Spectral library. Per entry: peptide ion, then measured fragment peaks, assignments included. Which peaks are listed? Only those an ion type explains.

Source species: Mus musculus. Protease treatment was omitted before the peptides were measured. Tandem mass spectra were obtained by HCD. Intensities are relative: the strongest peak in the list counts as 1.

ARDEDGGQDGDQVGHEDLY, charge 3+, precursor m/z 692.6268
101.072 0.099 immonium Q
110.072 0.112 immonium H
136.076 0.647 immonium Y
173.056 0.049 internal DG
182.082 1.000 y1
186.088 0.037 internal GQ
195.088 0.081 internal GH
211.120 0.041 b2-NH3
216.099 0.048 internal QD-CO
228.146 0.037 b2
244.093 0.045 internal QD
245.077 0.037 internal DE
288.083 0.034 internal DGD
295.166 0.079 y2
324.131 0.044 internal GHE
343.173 0.036 b3
351.147 0.034 b7²⁺
382.137 0.051 internal HED
439.159 0.156 internal GHED
472.217 0.049 b4
472.690 0.036 b9²⁺
587.244 0.194 b5
644.265 0.100 b6
701.287 0.139 b7
733.317 0.111 y6
769.318 0.049 b15²⁺
829.345 0.109 b8
832.386 0.061 y7
833.840 0.043 b16²⁺
882.348 0.087 b17-H2O²⁺
891.354 0.597 b17²⁺
944.373 0.110 b9
947.896 0.175 b18²⁺
1116.422 0.095 b11
1244.482 0.051 b12
1343.551 0.042 b13
Posterior probability: 99%

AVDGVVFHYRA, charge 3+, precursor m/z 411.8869
110.072 0.082 immonium H
120.081 0.181 immonium F
129.103 0.101 internal GV-CO
143.118 1.000 a2
145.061 0.023 internal DG-CO
157.098 0.032 internal GV
171.113 0.196 b2
173.056 0.077 internal DG
187.108 0.020 internal VD-CO
215.103 0.023 internal VD
246.157 0.058 y2
256.166 0.027 internal GVV
272.125 0.443 internal VDG
273.643 0.131 y4²⁺
285.135 0.046 internal FH
347.178 0.125 y5²⁺
371.193 0.064 internal VDGV
384.204 0.026 internal VFH
396.713 0.166 y6²⁺
409.221 0.151 y3
446.247 0.035 y7²⁺
474.758 0.084 y8²⁺
529.254 0.022 y4-NH3
532.271 0.163 y9²⁺
546.280 0.285 y4
693.348 0.481 y5
792.417 0.339 y6
Posterior probability: 99%

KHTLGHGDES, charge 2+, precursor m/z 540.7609
102.056 0.293 immonium E
110.072 1.000 immonium H
217.083 0.337 y2-H2O
266.162 0.314 b2
423.715 0.215 b8²⁺
467.706 0.399 y9-H2O²⁺
476.712 0.576 y9²⁺
479.232 0.205 b9-H2O²⁺
488.237 0.533 b9²⁺
531.754 0.416 precursor-H2O²⁺
601.223 0.214 y6
714.307 0.206 y7
797.343 0.167 y8-H2O
815.355 0.628 y8
952.413 0.398 y9
Posterior probability: 99%

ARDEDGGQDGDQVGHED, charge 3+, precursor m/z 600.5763
101.072 0.322 immonium Q
110.072 0.180 immonium H
145.061 0.094 internal DG-CO
167.093 0.095 internal GH-CO
173.056 0.166 internal DG
186.088 0.148 internal GQ
195.088 0.444 internal GH
211.119 0.106 b2-NH3
228.146 0.091 b2
244.093 0.183 internal QD
245.078 0.133 y2-H2O
288.083 0.116 internal DGD
294.157 0.108 internal VGH
301.115 0.094 internal GQD
322.636 0.118 b6²⁺
324.131 0.188 internal GHE
333.647 0.079 y6-H2O²⁺
342.142 0.172 b7-H2O²⁺
343.173 0.092 b3
351.147 0.180 b7²⁺
400.147 0.323 y3
416.142 0.077 internal QDGD
423.200 0.124 internal VGHE
439.159 0.114 y4-H2O
457.169 1.000 y4
472.217 0.164 b4
472.690 0.100 b9²⁺
556.238 0.458 y5
558.714 0.086 b11²⁺
587.243 0.496 b5
644.265 0.484 b6
666.286 0.141 y6-H2O
667.269 0.323 y6-NH3
683.275 0.109 b7-H2O
684.299 0.118 y6
701.287 0.650 b7
799.323 0.152 y7
829.345 0.294 b8
838.335 0.081 y8-H2O
856.345 0.376 y8
944.372 0.171 b9
953.362 0.102 y9-H2O
971.372 0.366 y9
1116.422 0.185 b11
Posterior probability: 99%